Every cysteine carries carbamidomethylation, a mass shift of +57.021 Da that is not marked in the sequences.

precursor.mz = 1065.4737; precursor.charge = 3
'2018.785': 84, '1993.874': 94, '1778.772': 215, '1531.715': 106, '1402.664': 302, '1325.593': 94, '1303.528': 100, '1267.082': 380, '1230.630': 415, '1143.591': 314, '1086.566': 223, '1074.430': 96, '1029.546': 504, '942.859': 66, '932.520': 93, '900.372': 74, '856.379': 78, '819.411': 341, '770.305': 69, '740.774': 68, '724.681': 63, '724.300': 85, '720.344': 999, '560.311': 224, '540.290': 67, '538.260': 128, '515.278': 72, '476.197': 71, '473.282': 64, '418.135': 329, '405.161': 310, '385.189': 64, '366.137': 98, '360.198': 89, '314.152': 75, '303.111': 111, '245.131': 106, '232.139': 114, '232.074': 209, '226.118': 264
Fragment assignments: 226.118 [internal PQ], 232.074 [internal CA], 232.139 [y2], 245.131 [b2], 303.111 [internal CAA], 360.198 [y3], 405.161 [b3], 418.135 [internal CAAD], 473.282 [y4], 476.197 [b4], 515.278 [y9++], 540.290 [internal PQWK], 560.311 [y5], 720.344 [y6], 819.411 [y7], 1029.546 [y9], 1074.430 [b20-H2O++], 1086.566 [y10], 1143.591 [y11], 1230.630 [y12], 1267.082 [y23++], 1402.664 [y14], 1993.874 [y19]
Candidate sequences:
1. MLCAADPQWKTDSCQGDSGGPLVCSLQGR: 0.99
Formula: C130H208N40O46S4
Monoisotopic mass: 3193.4049 Da
Bond coverage: 16 of 28
Protein: Urokinase-type plasminogen activator (PLAU, P00749)
Location: 359-387
Stretches of unproven order: M1-L2, A5-D6, P7-K10, T11-Q15, G16-D17, P21-L22, G28-R29

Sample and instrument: Organism of origin: Homo sapiens. Recorded for this sample: strain: MDA-MB-231; material: conditioned medium (secretome); method: SILAC, Q Exactive. The digest was prepared with trypsin. These are HCD spectra.